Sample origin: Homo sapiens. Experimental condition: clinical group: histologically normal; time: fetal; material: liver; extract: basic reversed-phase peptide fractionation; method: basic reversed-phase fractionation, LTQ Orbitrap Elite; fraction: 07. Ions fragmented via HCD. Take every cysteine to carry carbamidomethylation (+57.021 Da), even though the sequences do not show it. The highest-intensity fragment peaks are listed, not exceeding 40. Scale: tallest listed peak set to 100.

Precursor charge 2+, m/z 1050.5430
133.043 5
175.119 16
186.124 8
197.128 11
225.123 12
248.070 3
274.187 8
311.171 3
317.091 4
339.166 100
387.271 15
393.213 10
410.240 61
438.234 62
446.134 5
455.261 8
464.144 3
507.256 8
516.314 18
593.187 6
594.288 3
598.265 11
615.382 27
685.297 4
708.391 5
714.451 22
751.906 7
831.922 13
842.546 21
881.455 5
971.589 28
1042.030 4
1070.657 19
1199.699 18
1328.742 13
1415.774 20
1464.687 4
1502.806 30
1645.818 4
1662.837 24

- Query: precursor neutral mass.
  Multiplying (m/z − 1.00728) by 2 gives a neutral mass of 2099.071 Da.

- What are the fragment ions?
  175.119 y1, 274.187 y2, 387.271 y3, 516.314 y4, 615.382 y5, 714.451 y6, 842.546 y7, 971.589 y8, 1070.657 y9, 1199.699 y10, 1328.742 y11, 1415.774 y12, 708.391 y12^2+, 1502.806 y13, 751.906 y13^2+, 1662.837 y14, 831.922 y14^2+, 881.455 y15^2+, 225.123 b2, 339.166 b3, 438.234 b4, 598.265 b5, 685.297 b6, 1645.818 y14-NH3, 197.128 a2, 311.171 a3, 410.240 a4, 1042.030 prec-NH3^2+, 248.070 int CS, 464.144 int CSSE, 133.043 imm(C(cam))

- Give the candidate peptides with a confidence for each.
  (pyro)-QLNVCSSEEVEKVVEIVR (prob. 0.99)

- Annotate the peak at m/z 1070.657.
  The peak at m/z 1070.657 is assigned to y9, which represents the last 9 residues (VEKVVEIVR), charge 1+.